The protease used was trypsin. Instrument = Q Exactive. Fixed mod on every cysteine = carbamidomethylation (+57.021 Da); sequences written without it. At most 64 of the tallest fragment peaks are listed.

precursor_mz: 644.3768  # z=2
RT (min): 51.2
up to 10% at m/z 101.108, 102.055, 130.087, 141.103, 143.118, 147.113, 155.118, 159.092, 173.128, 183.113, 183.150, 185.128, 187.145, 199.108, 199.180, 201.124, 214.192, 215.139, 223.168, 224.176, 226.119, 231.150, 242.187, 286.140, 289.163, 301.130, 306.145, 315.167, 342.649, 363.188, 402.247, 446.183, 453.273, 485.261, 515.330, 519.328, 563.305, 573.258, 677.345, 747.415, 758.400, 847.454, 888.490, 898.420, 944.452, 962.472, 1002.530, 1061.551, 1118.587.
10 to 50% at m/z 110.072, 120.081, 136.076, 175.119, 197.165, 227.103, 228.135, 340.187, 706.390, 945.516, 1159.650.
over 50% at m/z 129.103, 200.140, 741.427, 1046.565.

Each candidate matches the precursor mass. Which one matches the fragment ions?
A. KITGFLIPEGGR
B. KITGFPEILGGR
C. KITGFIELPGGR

The answer is B.

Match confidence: 99%
Fragment ions:
mz,ion
1046.57,y10
741.43,y7
945.52,y9
120.08,imm F
1159.65,y11
175.12,y1
340.19,int. PEI
515.33,y5
888.49,y8
242.19,b2
101.11,a1
214.19,a2
224.18,b2-H2O
289.16,y3
102.06,imm E
402.25,y4
306.15,int. TGF
453.27,int. PEIL
Further peaks fit a co-eluting peptide: NIVDAVNSLSEK (2+), giving y1 147.11, b2 228.14, y3 363.19, y5 563.31, y6 677.35, y8 847.45, y10 1061.55